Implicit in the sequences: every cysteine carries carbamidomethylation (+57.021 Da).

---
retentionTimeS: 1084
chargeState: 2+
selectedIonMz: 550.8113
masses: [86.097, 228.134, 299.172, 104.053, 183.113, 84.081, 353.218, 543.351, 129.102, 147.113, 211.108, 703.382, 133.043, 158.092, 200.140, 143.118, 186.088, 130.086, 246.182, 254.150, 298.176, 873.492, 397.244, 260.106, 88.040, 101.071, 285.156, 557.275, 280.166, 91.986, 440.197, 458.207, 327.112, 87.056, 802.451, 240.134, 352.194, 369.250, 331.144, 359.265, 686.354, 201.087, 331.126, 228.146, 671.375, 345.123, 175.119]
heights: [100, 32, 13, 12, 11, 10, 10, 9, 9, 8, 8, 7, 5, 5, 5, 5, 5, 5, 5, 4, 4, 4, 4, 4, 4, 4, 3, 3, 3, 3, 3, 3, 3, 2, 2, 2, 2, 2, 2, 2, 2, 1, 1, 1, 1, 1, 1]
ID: INAVCPSLVK (high)
Modifications: only the fixed ones | Calculated monoisotopic mass: 1099.6060 Da | Error: +1.9 ppm | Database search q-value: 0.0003 | Order not fixed by the main ion series: I1-N2, P6-S7
Peak annotations:
immonium K-NH3: 84.081
immonium L/I: 86.097
immonium N: 87.056
y1-H2O: 129.102
y1-NH3: 130.086
immonium C(cam): 133.043
y1: 147.113
internal NA-CO: 158.092
internal NA: 186.088
a2: 200.140
b2-NH3: 211.108
b2: 228.134
y2: 246.182
internal VC: 260.106
internal PSL-H2O: 280.166
internal NAV: 285.156
internal PSL: 298.176
b3: 299.172
internal CPS-H2O: 327.112
internal AVC: 331.144
internal CPS: 345.123
y6^2: 352.194
y3: 359.265
internal PSLV: 397.244
internal CPSL: 458.207
y5: 543.351
y6-NH3: 686.354
y6: 703.382
y7: 802.451
y8: 873.492

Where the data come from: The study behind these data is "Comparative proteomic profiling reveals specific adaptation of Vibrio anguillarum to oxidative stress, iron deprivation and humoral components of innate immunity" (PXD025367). Origin (species): Vibrio anguillarum. The digest was prepared with trypsin. Setup: Q Exactive, HCD.